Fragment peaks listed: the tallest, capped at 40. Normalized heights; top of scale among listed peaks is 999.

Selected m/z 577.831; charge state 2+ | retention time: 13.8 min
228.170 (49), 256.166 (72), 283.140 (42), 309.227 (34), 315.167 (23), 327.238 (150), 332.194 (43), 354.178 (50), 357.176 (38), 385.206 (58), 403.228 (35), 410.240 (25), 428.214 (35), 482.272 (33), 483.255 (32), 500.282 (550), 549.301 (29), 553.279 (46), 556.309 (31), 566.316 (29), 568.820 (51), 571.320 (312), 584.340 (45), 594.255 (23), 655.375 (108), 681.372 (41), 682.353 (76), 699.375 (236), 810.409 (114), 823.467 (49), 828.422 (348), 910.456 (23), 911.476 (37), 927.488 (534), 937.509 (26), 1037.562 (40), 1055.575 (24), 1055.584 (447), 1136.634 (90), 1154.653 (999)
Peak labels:
- 332.19: y_3
- 403.23: y_4
- 500.28: y_5
- 571.32: y_6
- 699.38: y_7
- 828.42: y_8
- 927.49: y_9
- 1055.58: y_10
- 228.17: b_2
- 327.24: b_3
- 584.34: b_5
- 655.38: b_6
- 823.47: b_8
- 937.51: b_9
- 315.17: y_3-NH3
- 483.26: y_5-NH3
- 682.35: y_7-NH3
- 810.41: y_8-H2O
- 910.46: y_9-NH3
- 309.23: b_3-H2O
- 568.82: prec-H2O^2
- 1154.65: prec
- 283.14: PAN internal
- 354.18: APAN internal
- 357.18: VEQ internal
- 428.21: VEQA internal
Sequence: VKVEQAPANAK [confident, 99%]
Mods: none; Formula: C50H87N15O16; Monoisotopic mass: 1153.6455 Da; Bond coverage: 9 of 10; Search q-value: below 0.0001; Protein match: Aerobic-type carbon monoxide dehydrogenase, large subunit CoxL (CCNA_00021, A0A0H3C4A2); Organism: Caulobacter vibrioides; Precursor neutral mass: 1153.647 Da; Order not shown by the fragments: A10-K11

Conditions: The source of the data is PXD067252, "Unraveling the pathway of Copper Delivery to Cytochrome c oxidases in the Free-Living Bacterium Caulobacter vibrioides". The sample was obtained from Caulobacter vibrioides NA1000. Recorded for this sample: strain: NA1000; material: whole cells. Peptides were generated by digestion with trypsin. MS used: timsTOF Pro.